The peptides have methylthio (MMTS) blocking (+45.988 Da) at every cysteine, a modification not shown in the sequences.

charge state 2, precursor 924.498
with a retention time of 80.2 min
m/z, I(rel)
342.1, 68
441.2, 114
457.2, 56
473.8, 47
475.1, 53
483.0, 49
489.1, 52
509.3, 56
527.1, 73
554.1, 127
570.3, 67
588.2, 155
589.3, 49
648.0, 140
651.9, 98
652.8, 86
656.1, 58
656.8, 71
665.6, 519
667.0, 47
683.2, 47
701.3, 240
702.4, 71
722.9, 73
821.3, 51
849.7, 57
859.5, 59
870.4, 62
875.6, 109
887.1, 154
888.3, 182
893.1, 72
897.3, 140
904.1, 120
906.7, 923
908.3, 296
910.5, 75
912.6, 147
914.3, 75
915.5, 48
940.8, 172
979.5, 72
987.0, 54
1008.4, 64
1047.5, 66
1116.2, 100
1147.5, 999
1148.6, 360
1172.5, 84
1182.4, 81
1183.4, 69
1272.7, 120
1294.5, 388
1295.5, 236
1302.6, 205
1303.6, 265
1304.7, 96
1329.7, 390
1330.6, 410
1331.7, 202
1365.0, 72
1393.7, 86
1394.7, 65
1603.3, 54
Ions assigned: y7 (821.3), y8 (908.3), y9 (979.5), y11 (1147.5), y12 (1294.5), y12++ (648.0), y13 (1393.7), b5 (554.1), b6 (701.3), y4-NH3 (457.2), b6-H2O (683.2), b6 isotope (702.4), y11 isotope (1148.6), y12 isotope (1295.5), y13 isotope (1394.7)
Best hit: LLDIVFPAASTM[Oxidation]VDIAR
Reliability: near certain, 99%
Molecular formula: C83H138N20O25S; Theoretical neutral mass: 1846.9863 Da; Backbone bonds with an ion: 6 of 16; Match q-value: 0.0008; Protein: T-complex protein 1 subunit eta (cct-7, Q9TZS5); Residues: 68-84; Taxon: Caenorhabditis elegans; Measured neutral mass: 1846.981 Da

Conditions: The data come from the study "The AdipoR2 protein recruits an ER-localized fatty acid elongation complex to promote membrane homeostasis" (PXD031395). Organisms in this study: Caenorhabditis elegans and Homo sapiens. Sample conditions: material: whole worms; genotype: HA::PAQR-2 (endogenous tag); extract: anti-HA immunoprecipitate; method: Orbitrap Fusion, CID ion trap. The digest was prepared with trypsin. The technique used to fragment the peptides was CID. MS2 resolution: low (0.5 m/z tolerance).